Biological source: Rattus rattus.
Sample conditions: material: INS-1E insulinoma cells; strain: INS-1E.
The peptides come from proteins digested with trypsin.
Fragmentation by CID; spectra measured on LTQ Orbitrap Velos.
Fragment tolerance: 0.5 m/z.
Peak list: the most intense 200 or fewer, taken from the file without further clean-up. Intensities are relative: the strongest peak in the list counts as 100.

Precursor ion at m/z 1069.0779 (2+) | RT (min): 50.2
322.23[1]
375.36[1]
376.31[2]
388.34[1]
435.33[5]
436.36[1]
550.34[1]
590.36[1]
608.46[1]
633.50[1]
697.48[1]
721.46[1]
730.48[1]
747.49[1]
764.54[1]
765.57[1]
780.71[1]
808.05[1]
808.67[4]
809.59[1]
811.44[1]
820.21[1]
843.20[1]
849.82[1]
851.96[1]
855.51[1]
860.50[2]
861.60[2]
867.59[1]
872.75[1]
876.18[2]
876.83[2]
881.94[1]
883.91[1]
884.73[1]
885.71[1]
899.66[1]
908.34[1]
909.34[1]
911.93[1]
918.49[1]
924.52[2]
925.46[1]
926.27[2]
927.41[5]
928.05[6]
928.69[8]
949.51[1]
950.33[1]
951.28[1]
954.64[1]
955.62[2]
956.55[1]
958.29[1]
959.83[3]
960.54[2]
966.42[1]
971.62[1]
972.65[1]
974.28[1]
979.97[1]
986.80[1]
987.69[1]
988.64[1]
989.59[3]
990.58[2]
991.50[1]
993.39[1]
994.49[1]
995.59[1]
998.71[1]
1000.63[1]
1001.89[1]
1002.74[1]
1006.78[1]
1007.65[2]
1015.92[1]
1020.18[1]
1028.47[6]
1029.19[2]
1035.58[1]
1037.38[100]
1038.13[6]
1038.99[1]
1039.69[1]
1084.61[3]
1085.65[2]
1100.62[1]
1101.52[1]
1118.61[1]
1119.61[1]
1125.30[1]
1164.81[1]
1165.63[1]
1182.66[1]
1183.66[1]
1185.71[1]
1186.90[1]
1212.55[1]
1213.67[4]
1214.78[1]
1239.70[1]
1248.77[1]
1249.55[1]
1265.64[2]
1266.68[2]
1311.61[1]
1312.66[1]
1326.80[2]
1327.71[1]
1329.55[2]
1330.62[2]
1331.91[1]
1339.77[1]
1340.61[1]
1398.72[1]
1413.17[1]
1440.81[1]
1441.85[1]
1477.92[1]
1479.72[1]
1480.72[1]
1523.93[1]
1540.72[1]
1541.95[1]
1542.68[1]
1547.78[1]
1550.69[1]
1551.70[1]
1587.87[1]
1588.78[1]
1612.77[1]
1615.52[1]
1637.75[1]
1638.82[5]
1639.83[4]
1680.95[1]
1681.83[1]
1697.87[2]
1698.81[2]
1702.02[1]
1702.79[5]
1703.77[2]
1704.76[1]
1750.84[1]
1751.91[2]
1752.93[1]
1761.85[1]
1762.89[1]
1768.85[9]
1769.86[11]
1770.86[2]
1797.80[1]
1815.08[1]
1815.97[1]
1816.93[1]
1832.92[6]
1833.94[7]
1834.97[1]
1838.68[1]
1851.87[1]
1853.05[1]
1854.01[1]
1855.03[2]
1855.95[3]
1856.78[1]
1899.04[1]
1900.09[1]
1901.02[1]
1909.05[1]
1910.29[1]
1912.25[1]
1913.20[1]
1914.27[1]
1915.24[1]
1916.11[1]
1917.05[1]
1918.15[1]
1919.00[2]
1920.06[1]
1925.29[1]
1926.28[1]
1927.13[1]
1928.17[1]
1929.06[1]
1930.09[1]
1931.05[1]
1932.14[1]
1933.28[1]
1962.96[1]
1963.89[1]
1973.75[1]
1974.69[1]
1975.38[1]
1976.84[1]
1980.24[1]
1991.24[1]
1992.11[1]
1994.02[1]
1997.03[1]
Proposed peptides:
  [iTRAQ8plex]-AK[iTRAQ8plex]FEELNM[Oxidation]DLFR: 0.90
Mods: an iTRAQ 8-plex tag on the N-terminus, an iTRAQ 8-plex tag on K2 and oxidation on M8 | Error: -4.0 ppm | Explained intensity: 10% | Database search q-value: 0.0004 | Stretches of unproven order: L6-D9, L10-R12
Fragment assignments:
b1	376.31
y3	435.33
y3 iso1	436.36
b2	808.67
b2 iso1	809.59
b3	955.62
b3 iso1	956.55
b4	1084.61
b4 iso1	1085.65
b5	1213.67
b5 iso1	1214.78
b9	1702.79
b9 iso1	1703.77